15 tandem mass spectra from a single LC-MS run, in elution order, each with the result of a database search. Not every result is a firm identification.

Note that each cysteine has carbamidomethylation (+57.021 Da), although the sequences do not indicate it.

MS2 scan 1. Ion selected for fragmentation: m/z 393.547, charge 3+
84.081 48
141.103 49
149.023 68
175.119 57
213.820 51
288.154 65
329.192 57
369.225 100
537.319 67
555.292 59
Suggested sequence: ARTPESPAPPR
Certainty: 99%
Next best: n/a
Formula: C50H83N17O16
Intensity explained: 55%
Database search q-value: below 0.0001
Annotated peaks: {"175.119": "y1", "329.192": "b3", "369.225": "y3", "537.319": "y5", "555.292": "b5"}

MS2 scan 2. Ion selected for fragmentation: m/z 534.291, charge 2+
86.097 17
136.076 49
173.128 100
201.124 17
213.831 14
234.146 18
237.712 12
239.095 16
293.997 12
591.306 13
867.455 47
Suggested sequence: SIYLNKDSK
Certainty: 90%
Next best: n/a
Formula: C47H78N12O16
Intensity explained: 83%
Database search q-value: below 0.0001
Annotated peaks: {"86.097": "imm(L/I)", "136.076": "imm(Y)", "173.128": "a2", "201.124": "b2", "234.146": "y2", "591.306": "b5", "867.455": "y7"}

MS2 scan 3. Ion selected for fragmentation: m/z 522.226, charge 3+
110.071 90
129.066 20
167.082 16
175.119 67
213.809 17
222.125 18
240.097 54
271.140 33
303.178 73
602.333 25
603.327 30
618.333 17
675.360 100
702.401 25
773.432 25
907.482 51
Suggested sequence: M[Oxidation]ENM[Oxidation]TNHGTGWVR
Certainty: 90%
Next best: n/a
Formula: C63H97N21O22S2
Intensity explained: 44%
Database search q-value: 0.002
Annotated peaks: {"110.071": "imm(H)", "175.119": "y1", "222.125": "y3-17^2+", "618.333": "y5", "675.360": "y6"}

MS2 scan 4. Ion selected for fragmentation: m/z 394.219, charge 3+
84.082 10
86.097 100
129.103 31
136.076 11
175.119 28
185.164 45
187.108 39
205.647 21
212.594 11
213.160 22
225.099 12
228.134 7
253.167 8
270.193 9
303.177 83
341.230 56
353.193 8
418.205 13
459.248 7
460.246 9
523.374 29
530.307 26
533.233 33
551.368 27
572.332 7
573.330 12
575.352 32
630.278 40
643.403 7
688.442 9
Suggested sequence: LRAPLPDDQR
Certainty: 99%
Next best: n/a
Formula: C50H85N17O16
Intensity explained: 51%
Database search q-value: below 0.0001
Annotated peaks: {"86.097": "imm(L/I)", "175.119": "y1", "253.167": "b2-17", "270.193": "b2", "303.177": "y2", "341.230": "b3", "418.205": "y3", "523.374": "a5", "533.233": "y4", "551.368": "b5"}

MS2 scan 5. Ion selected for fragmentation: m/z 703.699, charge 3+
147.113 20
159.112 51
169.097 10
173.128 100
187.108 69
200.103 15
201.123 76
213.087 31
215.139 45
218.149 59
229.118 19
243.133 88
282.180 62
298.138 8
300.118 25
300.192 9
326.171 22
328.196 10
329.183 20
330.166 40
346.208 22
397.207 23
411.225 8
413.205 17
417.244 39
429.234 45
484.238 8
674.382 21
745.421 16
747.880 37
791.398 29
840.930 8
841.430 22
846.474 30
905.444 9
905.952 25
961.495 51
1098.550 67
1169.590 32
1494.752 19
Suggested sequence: VSIEVSPDLAHDTAGTVAQAK
Certainty: 99%
Next best: n/a
Formula: C90H149N25O33
Intensity explained: 87%
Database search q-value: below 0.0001
Annotated peaks: {"147.113": "y1", "159.112": "a2", "169.097": "b2-18", "187.108": "b2", "200.103": "internal AQ", "201.123": "y2-17", "213.087": "internal PD", "215.139": "internal IE-28", "218.149": "y2", "229.118": "internal EV", "243.133": "internal IE", "282.180": "b3-18", "300.118": "internal SPD", "300.192": "b3", "326.171": "internal PDL", "328.196": "y3-18", "329.183": "y3-17", "330.166": "internal SIE", "346.208": "y3", "397.207": "internal PDLA", "411.225": "b4-18", "413.205": "internal EVSP", "417.244": "y4", "429.234": "b4", "674.382": "y7", "745.421": "y8", "747.880": "y15^2+", "791.398": "y16^2+", "840.930": "y17^2+", "846.474": "y9", "905.444": "y18^2+", "961.495": "y10", "1098.550": "y11", "1169.590": "y12", "1494.752": "y15"}

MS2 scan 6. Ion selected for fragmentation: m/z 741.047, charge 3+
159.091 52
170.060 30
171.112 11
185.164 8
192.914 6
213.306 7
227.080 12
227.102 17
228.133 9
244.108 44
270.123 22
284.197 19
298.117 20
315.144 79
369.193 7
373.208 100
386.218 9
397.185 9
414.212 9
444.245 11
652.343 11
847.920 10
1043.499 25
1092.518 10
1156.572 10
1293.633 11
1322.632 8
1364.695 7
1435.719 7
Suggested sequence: WGAVIAASTAHINVDEAAAPEK
Certainty: 90%
Next best: n/a
Formula: C98H153N27O32
Intensity explained: 73%
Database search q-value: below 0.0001
Annotated peaks: {"159.091": "imm(W)", "171.112": "internal AV", "227.102": "internal PE", "228.133": "internal IN", "244.108": "b2", "284.197": "internal AVI", "315.144": "b3", "373.208": "y3", "386.218": "a4", "397.185": "internal STAH", "414.212": "b4", "444.245": "y4", "847.920": "y17^2+", "1043.499": "y10", "1156.572": "y11", "1293.633": "y12"}

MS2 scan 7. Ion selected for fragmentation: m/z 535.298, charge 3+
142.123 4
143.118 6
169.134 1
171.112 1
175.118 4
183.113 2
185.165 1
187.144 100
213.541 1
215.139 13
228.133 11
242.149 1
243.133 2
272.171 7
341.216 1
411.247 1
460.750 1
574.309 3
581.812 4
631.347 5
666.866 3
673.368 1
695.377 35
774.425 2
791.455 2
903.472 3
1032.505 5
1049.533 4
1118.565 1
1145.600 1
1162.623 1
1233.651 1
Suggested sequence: TIGAVLEETVYRPR
Certainty: 99%
Next best: n/a
Formula: C71H118N20O22
Intensity explained: 94%
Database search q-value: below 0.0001
Annotated peaks: {"143.118": "internal IG-28", "171.112": "internal IG", "175.118": "y1", "187.144": "a2", "215.139": "b2", "228.133": "internal GAV", "242.149": "internal IGA", "243.133": "internal LE", "272.171": "y2", "341.216": "internal IGAV", "411.247": "y3-17", "460.750": "y7^2+", "574.309": "y4-17", "581.812": "y9^2+", "631.347": "y10^2+", "666.866": "b12^2+", "695.377": "y12^2+", "774.425": "y6-17", "791.455": "y6", "903.472": "y7-17", "1032.505": "y8-17", "1049.533": "y8", "1145.600": "y9-17", "1162.623": "y9"}

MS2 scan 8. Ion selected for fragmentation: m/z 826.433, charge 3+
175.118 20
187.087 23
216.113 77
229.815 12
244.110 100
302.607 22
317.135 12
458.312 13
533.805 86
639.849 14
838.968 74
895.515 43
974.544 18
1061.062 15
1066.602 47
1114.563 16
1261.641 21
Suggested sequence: GWNGDSAITVVVPDPERPELVAR
Certainty: 90%
Next best: n/a
Formula: C109H173N31O35
Intensity explained: 84%
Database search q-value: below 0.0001
Annotated peaks: {"175.118": "y1", "216.113": "a2", "244.110": "b2", "458.312": "y4", "533.805": "y9^2+", "639.849": "y11^2+", "838.968": "y15^2+", "895.515": "y16^2+", "974.544": "y18^2+", "1066.602": "y9", "1261.641": "y11-17"}

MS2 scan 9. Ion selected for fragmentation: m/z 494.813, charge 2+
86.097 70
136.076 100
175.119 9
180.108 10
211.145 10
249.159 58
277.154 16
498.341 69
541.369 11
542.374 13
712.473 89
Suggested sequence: LYTLPLLR
Certainty: 90%
Next best: n/a
Formula: C48H81N11O11
Intensity explained: 93%
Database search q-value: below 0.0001
Annotated peaks: {"86.097": "imm(L/I)", "136.076": "imm(Y)", "175.119": "y1", "211.145": "internal LP", "249.159": "a2", "277.154": "b2", "498.341": "y4", "712.473": "y6"}

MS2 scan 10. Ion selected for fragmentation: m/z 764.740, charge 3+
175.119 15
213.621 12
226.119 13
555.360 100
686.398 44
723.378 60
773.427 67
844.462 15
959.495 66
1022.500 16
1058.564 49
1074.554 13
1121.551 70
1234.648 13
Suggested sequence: GTTNLHVPSDVIVDASMPALVR
Certainty: 90%
Next best: n/a
Formula: C99H166N28O32S
Intensity explained: 93%
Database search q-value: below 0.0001
Annotated peaks: {"175.119": "y1", "555.360": "y5", "686.398": "y6", "723.378": "b7", "773.427": "y7", "844.462": "y8", "959.495": "y9", "1022.500": "b10", "1058.564": "y10", "1121.551": "b11", "1234.648": "b12"}

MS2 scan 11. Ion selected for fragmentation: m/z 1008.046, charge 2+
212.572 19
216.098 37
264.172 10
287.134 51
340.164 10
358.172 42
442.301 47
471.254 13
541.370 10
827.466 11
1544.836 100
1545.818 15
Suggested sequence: SQAALPLTSFATGNDVPVVK
Certainty: 90%
Next best: n/a
Formula: C90H147N23O29
Intensity explained: 88%
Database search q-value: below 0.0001
Annotated peaks: {"216.098": "b2", "287.134": "b3", "340.164": "b4-18", "358.172": "b4", "442.301": "y4", "471.254": "b5", "541.370": "y5", "827.466": "y8", "1544.836": "y15"}

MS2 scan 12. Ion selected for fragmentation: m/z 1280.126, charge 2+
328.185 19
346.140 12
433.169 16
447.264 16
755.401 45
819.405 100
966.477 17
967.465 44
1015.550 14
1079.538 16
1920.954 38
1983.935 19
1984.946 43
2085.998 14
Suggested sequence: LVDFTPGYDTNSAVLFPETVAM[Oxidation]R
Certainty: 60%
Next best: none of these (40%)
Annotated peaks: {"328.185": "b3", "433.169": "internal PGYD", "755.401": "y7-64", "819.405": "y7", "966.477": "y8", "1015.550": "y9-64", "1079.538": "y9", "1983.935": "y18", "1984.946": "y18 iso1"}

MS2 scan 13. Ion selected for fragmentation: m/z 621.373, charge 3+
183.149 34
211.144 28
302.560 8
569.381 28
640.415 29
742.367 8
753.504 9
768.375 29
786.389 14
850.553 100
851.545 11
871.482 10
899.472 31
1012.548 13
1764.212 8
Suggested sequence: RWDNLTILPIAPLLAR
Certainty: 90%
Next best: n/a
Formula: C87H144N24O21
Intensity explained: 90%
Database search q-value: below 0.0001
Annotated peaks: {"183.149": "internal LP-28", "211.144": "internal LP", "569.381": "y5", "640.415": "y6", "753.504": "y7", "768.375": "b6-18", "786.389": "b6", "850.553": "y8", "871.482": "a7", "899.472": "b7", "1012.548": "b8"}

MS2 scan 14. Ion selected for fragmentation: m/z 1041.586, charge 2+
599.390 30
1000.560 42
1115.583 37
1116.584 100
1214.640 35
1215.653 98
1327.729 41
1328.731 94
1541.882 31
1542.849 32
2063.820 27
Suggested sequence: VGAALETLLVDSWGAPLLTR
Certainty: 90%
Next best: n/a
Formula: C95H156N24O28
Intensity explained: 38%
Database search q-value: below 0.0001
Annotated peaks: {"599.390": "y5", "1000.560": "y9", "1115.583": "y10", "1214.640": "y11", "1327.729": "y12", "1541.882": "y14"}

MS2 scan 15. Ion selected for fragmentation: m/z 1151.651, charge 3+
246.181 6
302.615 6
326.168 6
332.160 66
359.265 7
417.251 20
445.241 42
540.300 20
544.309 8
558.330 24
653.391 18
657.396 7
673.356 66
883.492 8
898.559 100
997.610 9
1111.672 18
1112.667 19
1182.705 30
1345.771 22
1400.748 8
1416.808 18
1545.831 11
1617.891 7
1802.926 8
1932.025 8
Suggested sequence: VVPAYLLDPIIVTKENAAEAYANVPSLLEIVK
Certainty: 90%
Next best: n/a
Formula: C161H262N36O47
Intensity explained: 82%
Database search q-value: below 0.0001
Annotated peaks: {"246.181": "y2", "326.168": "internal LDP", "332.160": "internal PAY", "359.265": "y3", "445.241": "internal PAYL", "540.300": "internal PSLLE", "558.330": "internal PAYLL", "653.391": "internal PSLLEI", "673.356": "internal PAYLLD", "898.559": "y8", "1111.672": "y10", "1112.667": "y10 iso1", "1182.705": "y11", "1345.771": "y12", "1416.808": "y13"}

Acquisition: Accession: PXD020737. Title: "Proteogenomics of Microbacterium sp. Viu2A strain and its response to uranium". Organism: Microbacterium sp. Shotgun proteomics of the bacterium Microbacterium sp. Viu2A exposed to 10 µM uranyl nitrate versus an unexposed control. Cells were sampled 30 min, 4 h and 24 h after exposure, and proteins were identified against a database derived from the strain's complete genome. Recorded for this sample: strain: Viu2A. Peptides were produced with trypsin as the protease. Acquisition was done on Q Exactive HF.